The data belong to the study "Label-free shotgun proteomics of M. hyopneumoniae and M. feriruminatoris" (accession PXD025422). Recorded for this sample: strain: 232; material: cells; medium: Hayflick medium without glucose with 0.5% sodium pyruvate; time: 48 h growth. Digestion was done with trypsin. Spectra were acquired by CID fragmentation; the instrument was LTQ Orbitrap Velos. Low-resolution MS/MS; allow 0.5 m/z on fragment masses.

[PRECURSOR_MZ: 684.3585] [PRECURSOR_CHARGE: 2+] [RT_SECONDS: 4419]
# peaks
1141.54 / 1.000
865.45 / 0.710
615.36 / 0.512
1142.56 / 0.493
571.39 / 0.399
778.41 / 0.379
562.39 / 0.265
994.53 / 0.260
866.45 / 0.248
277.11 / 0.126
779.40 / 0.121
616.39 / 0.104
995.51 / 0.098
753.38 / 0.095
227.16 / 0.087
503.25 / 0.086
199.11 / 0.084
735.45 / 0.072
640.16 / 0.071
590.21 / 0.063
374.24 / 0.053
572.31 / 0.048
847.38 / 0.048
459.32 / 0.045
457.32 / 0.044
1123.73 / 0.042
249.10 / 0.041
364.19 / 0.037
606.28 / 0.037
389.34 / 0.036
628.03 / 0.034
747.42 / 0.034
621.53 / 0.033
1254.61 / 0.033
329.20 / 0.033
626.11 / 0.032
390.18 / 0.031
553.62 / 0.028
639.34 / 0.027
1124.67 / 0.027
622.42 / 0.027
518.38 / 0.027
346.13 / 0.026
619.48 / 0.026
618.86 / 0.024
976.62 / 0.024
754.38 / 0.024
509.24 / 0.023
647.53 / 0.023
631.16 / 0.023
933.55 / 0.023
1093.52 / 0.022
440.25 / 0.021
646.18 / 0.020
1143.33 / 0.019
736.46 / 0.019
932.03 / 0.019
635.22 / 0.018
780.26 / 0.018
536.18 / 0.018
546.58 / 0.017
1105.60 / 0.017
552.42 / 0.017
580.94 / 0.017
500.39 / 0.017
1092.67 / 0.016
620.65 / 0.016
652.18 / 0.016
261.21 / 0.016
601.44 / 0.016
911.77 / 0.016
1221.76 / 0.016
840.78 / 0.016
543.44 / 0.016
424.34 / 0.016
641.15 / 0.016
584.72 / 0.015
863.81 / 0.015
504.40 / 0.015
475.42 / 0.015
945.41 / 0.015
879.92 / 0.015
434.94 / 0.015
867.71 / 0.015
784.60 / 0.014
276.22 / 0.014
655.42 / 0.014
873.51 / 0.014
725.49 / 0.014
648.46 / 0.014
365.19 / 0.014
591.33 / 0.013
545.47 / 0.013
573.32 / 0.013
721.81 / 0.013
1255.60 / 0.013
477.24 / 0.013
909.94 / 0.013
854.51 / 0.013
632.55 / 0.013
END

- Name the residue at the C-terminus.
  Lysine (K)

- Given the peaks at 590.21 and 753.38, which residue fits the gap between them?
  Observed 163.17, residue mass 163.06, matched to tyrosine (Y).

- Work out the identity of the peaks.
  389.34 -> y3 +IEK; 518.38 -> y4 +E; 615.36 -> y5 +P; 778.41 -> y6 +Y; 865.45 -> y7 +S; 994.53 -> y8 +E; 1141.54 -> y9 +F; 571.39 -> y9(2+); 1254.61 -> y10 +I; 628.03 -> y10(2+); 227.16 -> b2 +II; 374.24 -> b3 +F; 503.25 -> b4 +E; 590.21 -> b5 +S; 753.38 -> b6 +Y; 847.38 -> y7-H2O; 735.45 -> b6-H2O; 199.11 -> a2; 562.39 -> y9-H2O(2+) or a5; 504.40 -> b4 13C; 591.33 -> b5 13C; 616.39 -> y5 13C; 736.46 -> b6-H2O 13C; 754.38 -> b6 13C; 779.40 -> y6 13C; 866.45 -> y7 13C; 995.51 -> y8 13C; 1142.56 -> y9 13C; 1255.60 -> y10 13C

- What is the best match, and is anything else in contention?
  IIFESYPEIEK [99%]

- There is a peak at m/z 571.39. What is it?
  The peak at m/z 571.39 is y9(2+): the last 9 residues (FESYPEIEK), charge 2+.

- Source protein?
  ABC transporter ATP binding protein (mhp611, Q5ZZU6, Mesomycoplasma hyopneumoniae), residues 827 to 837.

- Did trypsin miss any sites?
  Count: 0.